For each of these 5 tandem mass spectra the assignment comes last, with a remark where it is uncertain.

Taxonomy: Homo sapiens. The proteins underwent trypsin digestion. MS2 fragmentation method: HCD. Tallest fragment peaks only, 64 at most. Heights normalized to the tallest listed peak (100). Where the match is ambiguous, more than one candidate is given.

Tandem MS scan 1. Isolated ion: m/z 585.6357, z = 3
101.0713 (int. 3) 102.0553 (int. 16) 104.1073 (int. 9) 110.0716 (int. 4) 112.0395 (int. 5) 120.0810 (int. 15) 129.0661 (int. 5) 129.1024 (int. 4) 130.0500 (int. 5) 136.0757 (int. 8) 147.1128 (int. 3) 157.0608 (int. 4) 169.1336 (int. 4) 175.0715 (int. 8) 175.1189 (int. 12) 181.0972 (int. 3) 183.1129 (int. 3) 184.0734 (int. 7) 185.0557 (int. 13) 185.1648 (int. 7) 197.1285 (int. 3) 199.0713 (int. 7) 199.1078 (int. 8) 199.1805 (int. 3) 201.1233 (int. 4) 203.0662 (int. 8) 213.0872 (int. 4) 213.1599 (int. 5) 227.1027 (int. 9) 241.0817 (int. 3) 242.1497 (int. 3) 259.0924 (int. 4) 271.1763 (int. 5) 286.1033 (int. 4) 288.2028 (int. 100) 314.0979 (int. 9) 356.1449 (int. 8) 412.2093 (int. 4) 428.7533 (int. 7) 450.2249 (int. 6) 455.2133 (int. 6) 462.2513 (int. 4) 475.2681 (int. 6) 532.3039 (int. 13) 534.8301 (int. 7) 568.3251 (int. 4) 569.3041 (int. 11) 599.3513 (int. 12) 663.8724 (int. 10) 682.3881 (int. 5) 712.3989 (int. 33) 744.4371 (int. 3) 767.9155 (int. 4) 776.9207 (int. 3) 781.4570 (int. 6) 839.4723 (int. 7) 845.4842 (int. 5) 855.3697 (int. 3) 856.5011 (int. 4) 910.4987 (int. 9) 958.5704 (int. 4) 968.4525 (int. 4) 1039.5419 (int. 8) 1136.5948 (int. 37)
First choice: N(+0.98)SEPEEVIPSRLDIR (0.99)
Annotated peaks: {"102.0553": "Imm-E", "175.0715": "a2", "175.1189": "y1", "185.0557": "b2-H2O", "185.1648": "int. VI-CO", "199.1078": "int. EP-CO", "203.0662": "b2", "213.1599": "int. VI", "227.1027": "int. EP", "241.0817": "int. EE-H2O", "259.0924": "int. EE", "271.1763": "y2-NH3", "288.2028": "y2", "314.0979": "b3-H2O", "356.1449": "int. EPE", "428.7533": "y7²⁺", "455.2133": "int. PEEV", "475.2681": "y12³⁺", "534.8301": "y9²⁺", "569.3041": "int. PSRLD", "599.3513": "y10²⁺", "663.8724": "y11²⁺", "682.3881": "int. PSRLDI", "712.3989": "y12²⁺", "767.9155": "y13-H2O²⁺", "776.9207": "y13²⁺", "839.4723": "y7-NH3", "856.5011": "y7"}

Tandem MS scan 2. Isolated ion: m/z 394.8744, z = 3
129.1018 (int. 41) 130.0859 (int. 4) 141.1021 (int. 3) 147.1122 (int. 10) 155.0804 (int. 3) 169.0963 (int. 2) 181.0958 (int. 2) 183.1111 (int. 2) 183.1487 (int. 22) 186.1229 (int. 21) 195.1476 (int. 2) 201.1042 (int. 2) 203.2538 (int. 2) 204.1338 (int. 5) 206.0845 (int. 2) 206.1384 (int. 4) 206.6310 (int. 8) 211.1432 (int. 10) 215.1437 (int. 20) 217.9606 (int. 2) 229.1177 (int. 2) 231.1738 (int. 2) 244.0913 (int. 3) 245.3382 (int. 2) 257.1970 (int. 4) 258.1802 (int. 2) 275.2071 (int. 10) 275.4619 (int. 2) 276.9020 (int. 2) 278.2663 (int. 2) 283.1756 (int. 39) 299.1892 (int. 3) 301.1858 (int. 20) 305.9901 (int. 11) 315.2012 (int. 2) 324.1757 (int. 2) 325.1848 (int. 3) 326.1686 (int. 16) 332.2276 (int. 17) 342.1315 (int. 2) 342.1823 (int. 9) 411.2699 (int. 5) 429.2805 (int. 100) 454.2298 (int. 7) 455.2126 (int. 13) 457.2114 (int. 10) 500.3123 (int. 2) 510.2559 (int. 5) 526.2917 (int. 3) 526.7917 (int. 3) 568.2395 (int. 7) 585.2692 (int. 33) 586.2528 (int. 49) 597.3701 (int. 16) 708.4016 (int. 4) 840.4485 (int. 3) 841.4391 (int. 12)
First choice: MPIN(+0.98)EPAPGKK (0.99)
Annotated peaks: {"129.1018": "y1-H2O", "130.0859": "y1-NH3", "141.1021": "int. PA-CO", "147.1122": "y1", "155.0804": "int. PG", "169.0963": "int. PA", "183.1487": "int. PI-CO", "186.1229": "int. GK", "201.1042": "a2", "206.6310": "y4-NH3²⁺", "211.1432": "int. PI", "215.1437": "y4²⁺", "229.1177": "int. IN(+0.98)", "257.1970": "y2-H2O", "258.1802": "y2-NH3", "275.2071": "y2", "283.1756": "int. PGK", "299.1892": "y6²⁺", "315.2012": "y3-NH3", "324.1757": "b3-H2O", "326.1686": "int. PIN(+0.98)", "332.2276": "y3", "342.1315": "int. N(+0.98)EP", "342.1823": "b3", "411.2699": "y4-H2O", "429.2805": "y4", "455.2126": "int. PIN(+0.98)E", "457.2114": "b4", "500.3123": "y5", "526.2917": "y10²⁺", "526.7917": "y10²⁺+i", "568.2395": "b5-H2O", "586.2528": "b5", "597.3701": "y6", "708.4016": "y7-H2O", "841.4391": "y8"}

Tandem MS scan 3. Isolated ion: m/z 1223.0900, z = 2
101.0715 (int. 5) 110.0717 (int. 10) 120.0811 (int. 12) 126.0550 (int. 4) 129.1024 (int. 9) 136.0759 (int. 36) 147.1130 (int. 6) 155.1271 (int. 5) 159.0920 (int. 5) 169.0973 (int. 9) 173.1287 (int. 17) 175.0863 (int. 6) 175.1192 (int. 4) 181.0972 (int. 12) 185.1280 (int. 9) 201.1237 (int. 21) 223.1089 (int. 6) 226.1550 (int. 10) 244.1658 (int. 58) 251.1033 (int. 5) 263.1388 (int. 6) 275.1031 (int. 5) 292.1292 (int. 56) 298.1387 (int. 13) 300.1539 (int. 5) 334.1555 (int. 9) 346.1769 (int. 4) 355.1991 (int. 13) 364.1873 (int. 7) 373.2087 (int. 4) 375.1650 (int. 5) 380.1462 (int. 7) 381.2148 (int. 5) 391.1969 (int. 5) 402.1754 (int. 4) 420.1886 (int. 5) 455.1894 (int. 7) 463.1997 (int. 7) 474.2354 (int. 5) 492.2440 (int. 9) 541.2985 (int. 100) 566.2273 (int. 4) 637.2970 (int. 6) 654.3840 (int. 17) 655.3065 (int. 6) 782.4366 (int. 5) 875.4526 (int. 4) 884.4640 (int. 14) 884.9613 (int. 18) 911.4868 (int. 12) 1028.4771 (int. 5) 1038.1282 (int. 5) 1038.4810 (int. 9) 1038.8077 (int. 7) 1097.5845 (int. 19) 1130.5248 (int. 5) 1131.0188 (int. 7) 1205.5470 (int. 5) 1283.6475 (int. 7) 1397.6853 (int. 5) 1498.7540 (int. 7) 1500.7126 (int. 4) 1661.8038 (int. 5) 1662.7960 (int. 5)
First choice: TVYQYQYTNWSVEQLPAEPK at M+1 (0.65); alternatively TVYQYQ(+0.98)YTNWSVEQLPAEPK (0.25)
Either deamidation, or the instrument picked a heavier isotope.
Annotated peaks (best match): {"101.0715": "Imm-Q", "129.1024": "y1-H2O", "136.0759": "Imm-Y", "147.1130": "y1", "159.0920": "Imm-W", "169.0973": "int. PA", "173.1287": "a2", "201.1237": "b2", "226.1550": "y2-H2O", "244.1658": "y2", "263.1388": "int. VY", "292.1292": "int. YQ", "298.1387": "int. PAE", "346.1769": "b3-H2O", "355.1991": "y3-H2O", "364.1873": "b3", "373.2087": "y3", "391.1969": "int. VYQ", "402.1754": "int. TNW", "420.1886": "int. QYQ", "455.1894": "int. YQY", "474.2354": "b4-H2O", "492.2440": "b4", "541.2985": "y5", "637.2970": "b5-H2O", "654.3840": "y6", "655.3065": "b5", "782.4366": "y7", "911.4868": "y8", "1097.5845": "y10", "1498.7540": "y13", "1661.8038": "y14", "1662.7960": "y14+i"}

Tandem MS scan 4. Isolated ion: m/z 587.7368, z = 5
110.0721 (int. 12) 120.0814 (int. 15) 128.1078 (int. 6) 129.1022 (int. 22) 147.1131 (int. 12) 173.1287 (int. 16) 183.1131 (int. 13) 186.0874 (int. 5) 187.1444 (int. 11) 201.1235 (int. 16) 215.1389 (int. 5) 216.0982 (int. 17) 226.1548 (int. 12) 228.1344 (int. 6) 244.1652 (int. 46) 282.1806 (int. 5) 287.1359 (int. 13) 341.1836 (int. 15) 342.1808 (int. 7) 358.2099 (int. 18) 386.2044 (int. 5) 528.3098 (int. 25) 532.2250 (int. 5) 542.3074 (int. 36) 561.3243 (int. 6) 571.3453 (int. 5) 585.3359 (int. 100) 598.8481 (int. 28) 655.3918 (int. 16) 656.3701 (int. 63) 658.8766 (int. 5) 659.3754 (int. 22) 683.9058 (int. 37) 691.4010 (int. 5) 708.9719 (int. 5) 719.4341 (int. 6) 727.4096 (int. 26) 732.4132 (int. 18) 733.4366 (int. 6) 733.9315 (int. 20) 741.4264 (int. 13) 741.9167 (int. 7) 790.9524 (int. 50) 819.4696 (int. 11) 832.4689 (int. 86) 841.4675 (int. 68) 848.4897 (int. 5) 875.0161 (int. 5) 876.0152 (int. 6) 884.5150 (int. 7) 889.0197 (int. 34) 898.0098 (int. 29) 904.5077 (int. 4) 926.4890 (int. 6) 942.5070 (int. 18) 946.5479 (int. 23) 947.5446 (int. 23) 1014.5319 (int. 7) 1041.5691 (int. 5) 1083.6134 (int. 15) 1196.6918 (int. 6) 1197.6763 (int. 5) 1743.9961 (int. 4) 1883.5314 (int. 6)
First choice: VTFPVRVFHLLGVDTLVVTNAAGGLNPK (0.99)
Annotated peaks: {"110.0721": "Imm-H", "120.0814": "Imm-F", "129.1022": "y1-H2O", "147.1131": "y1", "173.1287": "a2", "183.1131": "b2-H2O", "186.0874": "int. NA", "187.1444": "int. TL-CO", "201.1235": "b2", "215.1389": "int. TL", "216.0982": "int. TN", "226.1548": "y2-H2O", "228.1344": "int. LN", "244.1652": "y2", "287.1359": "int. TNA", "341.1836": "y3-NH3", "358.2099": "y3", "386.2044": "int. VTNA", "528.3098": "y5", "542.3074": "b9²⁺", "561.3243": "b15³⁺", "585.3359": "y6", "598.8481": "b10²⁺", "655.3918": "b11²⁺", "656.3701": "y7", "683.9058": "b12²⁺", "727.4096": "y8", "733.4366": "b13²⁺", "790.9524": "b14²⁺", "832.4689": "b15-H2O²⁺", "841.4675": "y9", "889.0197": "b16-H2O²⁺", "898.0098": "b16²⁺", "942.5070": "y10", "946.5479": "b8", "947.5446": "b17²⁺", "1041.5691": "y11", "1083.6134": "b9", "1196.6918": "b10"}

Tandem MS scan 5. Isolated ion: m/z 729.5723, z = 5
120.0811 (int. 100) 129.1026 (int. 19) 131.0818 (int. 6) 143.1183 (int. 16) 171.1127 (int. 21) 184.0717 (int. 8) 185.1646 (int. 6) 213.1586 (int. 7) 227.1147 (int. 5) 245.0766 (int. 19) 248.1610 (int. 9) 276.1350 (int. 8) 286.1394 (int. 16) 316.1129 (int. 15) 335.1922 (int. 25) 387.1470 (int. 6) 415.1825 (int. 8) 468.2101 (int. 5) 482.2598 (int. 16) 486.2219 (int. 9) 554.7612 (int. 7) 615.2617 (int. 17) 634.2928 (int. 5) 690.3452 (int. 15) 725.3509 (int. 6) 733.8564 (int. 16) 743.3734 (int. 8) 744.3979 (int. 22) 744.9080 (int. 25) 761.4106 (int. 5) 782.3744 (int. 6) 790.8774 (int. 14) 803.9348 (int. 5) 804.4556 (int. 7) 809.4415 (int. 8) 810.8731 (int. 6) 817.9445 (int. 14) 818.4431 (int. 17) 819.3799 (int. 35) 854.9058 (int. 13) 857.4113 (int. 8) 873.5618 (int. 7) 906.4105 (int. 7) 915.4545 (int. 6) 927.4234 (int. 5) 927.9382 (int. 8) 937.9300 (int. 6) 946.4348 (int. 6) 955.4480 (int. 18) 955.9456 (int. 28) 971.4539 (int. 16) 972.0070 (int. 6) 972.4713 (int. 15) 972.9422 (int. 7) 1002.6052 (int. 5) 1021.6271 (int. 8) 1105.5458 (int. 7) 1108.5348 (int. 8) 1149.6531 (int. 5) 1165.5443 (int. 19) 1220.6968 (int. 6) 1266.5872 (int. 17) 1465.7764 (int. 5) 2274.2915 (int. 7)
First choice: VADEAEKYKLVLGAFVGGSAGNSLTGHNNNFFSTK at M+1 (0.90)
Annotated peaks: {"120.0811": "Imm-F", "129.1026": "y1-H2O", "143.1183": "a2", "171.1127": "b2", "185.1646": "int. LV-CO", "213.1586": "int. LV", "245.0766": "int. DE", "248.1610": "y2", "276.1350": "int. GAF", "286.1394": "b3", "316.1129": "int. ADE", "335.1922": "y3", "415.1825": "b4", "468.2101": "b5-H2O", "482.2598": "y4", "486.2219": "b5", "554.7612": "y9²⁺", "615.2617": "b6", "690.3452": "y12²⁺", "725.3509": "b7-H2O", "733.8564": "y13²⁺", "743.3734": "y6", "790.8774": "y14²⁺", "810.8731": "y15-NH3²⁺", "817.9445": "b15²⁺", "818.4431": "b15²⁺+i", "819.3799": "y15²⁺", "854.9058": "y16²⁺", "857.4113": "y7", "906.4105": "b8", "946.4348": "y19-H2O²⁺", "955.4480": "y19²⁺", "955.9456": "y19²⁺+i", "971.4539": "y8", "1165.5443": "y10", "1266.5872": "y11"}